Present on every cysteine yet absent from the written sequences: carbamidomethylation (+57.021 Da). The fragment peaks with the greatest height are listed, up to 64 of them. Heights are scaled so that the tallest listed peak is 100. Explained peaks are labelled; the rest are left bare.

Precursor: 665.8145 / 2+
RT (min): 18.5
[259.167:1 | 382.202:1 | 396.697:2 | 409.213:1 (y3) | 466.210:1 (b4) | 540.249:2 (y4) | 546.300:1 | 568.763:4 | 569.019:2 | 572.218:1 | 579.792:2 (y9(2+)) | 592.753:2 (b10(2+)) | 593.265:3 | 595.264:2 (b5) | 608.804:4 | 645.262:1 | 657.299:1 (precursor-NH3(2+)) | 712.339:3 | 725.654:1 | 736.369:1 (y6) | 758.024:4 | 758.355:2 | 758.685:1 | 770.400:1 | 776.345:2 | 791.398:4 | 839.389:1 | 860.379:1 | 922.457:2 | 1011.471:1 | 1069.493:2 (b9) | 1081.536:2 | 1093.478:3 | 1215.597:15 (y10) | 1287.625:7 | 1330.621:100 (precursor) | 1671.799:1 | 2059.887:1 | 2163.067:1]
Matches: {"DGHREPVMFDK": "firm"}
PTMs: none
Formula: C57H87N17O18S
Calculated monoisotopic mass: 1329.6136 Da
Precursor mass error: +0.7 ppm
Matched intensity: 69%
Measured neutral mass: 1329.614 Da
Order not fixed by the main ion series: H3-R4, P6-V7

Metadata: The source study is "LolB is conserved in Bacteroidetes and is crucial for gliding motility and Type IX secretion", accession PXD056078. The sample was prepared from Flavobacterium johnsoniae. Enzymatic digestion was performed using trypsin. The spectra were recorded on timsTOF Pro.